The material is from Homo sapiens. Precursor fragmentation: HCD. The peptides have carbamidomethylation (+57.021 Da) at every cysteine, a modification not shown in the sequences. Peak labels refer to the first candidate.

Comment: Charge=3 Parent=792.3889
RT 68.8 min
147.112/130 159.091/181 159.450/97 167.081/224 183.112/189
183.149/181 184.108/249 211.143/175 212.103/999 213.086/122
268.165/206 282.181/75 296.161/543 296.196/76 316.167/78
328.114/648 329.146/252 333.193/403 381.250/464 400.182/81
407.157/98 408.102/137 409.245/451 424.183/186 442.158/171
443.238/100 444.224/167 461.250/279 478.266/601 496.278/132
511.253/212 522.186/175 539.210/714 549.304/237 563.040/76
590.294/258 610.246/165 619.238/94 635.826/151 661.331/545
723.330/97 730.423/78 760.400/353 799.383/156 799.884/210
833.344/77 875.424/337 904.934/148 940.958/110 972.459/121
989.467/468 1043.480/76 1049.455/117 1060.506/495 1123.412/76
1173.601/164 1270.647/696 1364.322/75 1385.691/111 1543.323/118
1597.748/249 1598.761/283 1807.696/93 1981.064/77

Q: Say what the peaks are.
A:
y1	147.112
y2	333.193
y3	461.250
y4	590.294
y5	661.331
y6	760.400
y7	875.424
y8	989.467
y9	1060.506
y10	1173.601
y11	1270.647
y11++	635.826
y14	1597.748
y14++	799.383
y16++	904.934
b3	296.161
b4	409.245
b5	496.278
y2-NH3	316.167
y3-H2O	443.238
y3-NH3	444.224
y9-NH3	1043.480
b5-H2O	478.266
b6-H2O	549.304
a3	268.165
a4	381.250
internal PL-CO	183.149
internal PN-CO	184.108
internal PL	211.143
internal PN	212.103
internal PD	213.086
internal PLA	282.181
internal PDD	328.114
internal NDV	329.146
internal ANDV	400.182
internal PNPD	424.183
internal NPDD	442.158
internal PLAND	511.253
internal PNPDD	539.210
Imm-W	159.091
y14++ M+1	799.884
y14 M+1	1598.761

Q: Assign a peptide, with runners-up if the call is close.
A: (-17.03)-QALLSAPNPDDPLANDVAEQWK (near certain)

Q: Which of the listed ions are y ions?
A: y1, y2, y3, y4, y5, y6, y7, y8, y9, y10, y11, y14 and y16.